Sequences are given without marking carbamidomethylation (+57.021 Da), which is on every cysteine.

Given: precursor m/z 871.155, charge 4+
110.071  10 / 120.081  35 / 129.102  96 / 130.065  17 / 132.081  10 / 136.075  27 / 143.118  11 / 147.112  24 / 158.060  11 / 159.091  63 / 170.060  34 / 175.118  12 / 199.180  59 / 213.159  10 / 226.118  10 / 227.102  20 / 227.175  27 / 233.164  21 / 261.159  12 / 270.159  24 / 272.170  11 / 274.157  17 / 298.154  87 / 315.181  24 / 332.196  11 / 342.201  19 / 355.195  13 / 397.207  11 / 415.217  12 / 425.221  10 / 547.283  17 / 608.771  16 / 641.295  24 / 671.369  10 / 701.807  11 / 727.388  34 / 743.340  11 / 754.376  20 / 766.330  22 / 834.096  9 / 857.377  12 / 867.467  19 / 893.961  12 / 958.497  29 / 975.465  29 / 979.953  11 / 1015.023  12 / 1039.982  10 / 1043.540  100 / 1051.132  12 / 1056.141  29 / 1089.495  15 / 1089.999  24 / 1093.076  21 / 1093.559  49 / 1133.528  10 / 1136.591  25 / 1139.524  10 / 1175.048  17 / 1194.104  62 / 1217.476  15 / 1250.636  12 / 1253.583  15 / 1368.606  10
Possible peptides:
#1 WKGFSEEHNTWEPEKNLDCPELISEFMK at M+1 - probable
Mods: only the fixed ones; Formula: C156H226N38O49S2; Monoisotopic mass: 3479.5802 Da; Bonds covered: 12 of 27; Source protein: Chromobox protein homolog 5 (CBX5, P45973); Species: Homo sapiens; Residues the ladder does not order: W1-K2, G3-T10, P13-L17, P20-E21, S24-E25, F26-M27
Fragment assignments:
mz,ion
147.11,y1
425.22,y3
641.30,y5
754.38,y6
867.47,y7
1093.56,y9
547.28,y9(2+)
1253.58,y10
1368.61,y11
975.47,y16(2+)
1039.98,y17(2+)
1056.14,y26(3+)
315.18,b2
608.77,b10(2+)
701.81,b11(2+)
766.33,b12(2+)
743.34,b18(3+)
129.10,y1-H2O
1175.05,y19-NH3(2+)
298.15,b2-NH3
355.20,PEK internal
110.07,H immonium
120.08,F immonium
159.09,W immonium

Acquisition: Sampled organism(s): Homo sapiens. The protease here was trypsin. Dissociation method: HCD.